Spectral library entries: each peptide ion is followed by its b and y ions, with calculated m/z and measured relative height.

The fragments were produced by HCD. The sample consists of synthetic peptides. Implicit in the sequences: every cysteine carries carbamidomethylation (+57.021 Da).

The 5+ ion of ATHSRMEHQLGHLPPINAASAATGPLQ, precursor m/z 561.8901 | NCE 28
147.076 751 y_1
173.092 42 b_2
260.160 72 y_2
310.151 19 b_3
357.213 212 y_3
414.235 213 y_4
462.555 36 b_12³⁺
500.249 153 b_13³⁺
515.282 152 y_5
532.600 281 b_14³⁺
539.746 59 b_9²⁺
553.284 59 b_5
564.951 27 b_15³⁺
586.320 164 y_6
596.288 53 b_10²⁺
602.646 216 b_16³⁺
624.799 40 b_11²⁺
640.660 999 b_17³⁺
657.357 52 y_7
664.339 624 b_18³⁺
684.325 32 b_6
688.018 141 b_19³⁺
693.328 314 b_12²⁺
717.029 71 b_20³⁺
744.389 55 y_8
749.870 532 b_13²⁺
798.397 85 b_14²⁺
813.367 49 b_7
903.465 184 b_16²⁺
950.426 24 b_8
960.487 171 b_17²⁺
996.005 63 b_18²⁺
1031.524 40 b_19²⁺
1498.733 32 b_13

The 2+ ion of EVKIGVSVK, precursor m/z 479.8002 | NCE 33
147.113 695 y_1
229.118 84 b_2
246.181 202 y_2
333.213 360 y_3
365.745 441 y_7²⁺
415.279 120 y_8²⁺
432.282 72 y_4
470.297 71 b_4
489.303 999 y_5
527.319 14 b_5
602.387 759 y_6
626.387 15 b_6
713.419 30 b_7
730.482 465 y_7
812.488 12 b_8
829.551 18 y_8

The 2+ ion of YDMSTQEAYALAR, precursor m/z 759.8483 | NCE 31
175.119 249 y_1
246.156 268 y_2
279.098 999 b_2
359.240 205 y_3
410.138 132 b_3
430.277 353 y_4
497.170 30 b_4
593.341 459 y_5
664.378 834 y_6
793.420 872 y_7
921.479 723 y_8
1022.527 814 y_9
1109.559 988 y_10
1240.599 302 y_11
1355.626 152 y_12

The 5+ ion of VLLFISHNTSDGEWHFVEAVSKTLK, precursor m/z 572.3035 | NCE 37
147.113 627 y_1
213.160 999 b_2
260.197 298 y_2
361.245 427 y_3
489.340 171 y_4
576.372 661 y_5
629.861 295 y_11²⁺
675.440 175 y_6
729.027 139 y_19³⁺
746.477 296 y_7
815.933 160 y_14²⁺
873.446 137 y_15²⁺
875.520 305 y_8
967.486 158 y_17²⁺
974.588 365 y_9
1024.508 173 y_18²⁺
1121.656 332 y_10

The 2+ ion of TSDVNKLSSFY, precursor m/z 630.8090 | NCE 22
182.081 999 y_1
189.087 464 b_2
304.114 306 b_3
329.150 420 y_2
403.182 211 b_4
416.182 195 y_3
503.214 285 y_4
540.272 385 b_10²⁺
616.298 117 y_5
645.320 123 b_6
744.393 128 y_6
758.404 213 b_7
845.436 265 b_8
858.436 492 y_7
932.468 497 b_9
957.504 217 y_8
1072.531 577 y_9
1079.537 619 b_10

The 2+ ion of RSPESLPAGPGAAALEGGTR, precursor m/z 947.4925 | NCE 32
175.119 425 y_1
244.140 253 b_2
333.188 49 y_3
390.210 999 y_4
470.236 480 b_4
519.252 63 y_5
525.272 94 b_11²⁺
557.268 152 b_5
560.791 72 b_12²⁺
596.309 70 b_13²⁺
612.820 77 y_14²⁺
631.828 59 b_14²⁺
632.336 60 y_6
670.352 476 b_6
703.373 48 y_7
767.405 43 b_7
838.442 151 b_8
895.463 175 b_9
999.522 127 y_11
1056.543 159 y_12
1120.575 67 b_12
1191.612 67 b_13
1224.633 688 y_14
1262.649 135 b_14
1337.717 63 y_15
1375.733 67 b_15
1424.749 247 y_16
1504.775 330 b_16
1650.845 194 y_18
1719.866 57 b_19
1737.877 111 y_19

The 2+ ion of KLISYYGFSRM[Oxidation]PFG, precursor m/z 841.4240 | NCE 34
223.108 251 y_2
242.186 722 b_2
320.160 645 y_3
355.270 999 b_3
442.302 164 b_4
605.366 334 b_5
768.429 126 b_6
857.397 193 y_7
914.419 732 y_8
1077.482 664 y_9
1240.546 331 y_10
1327.578 771 y_11
1440.662 395 y_12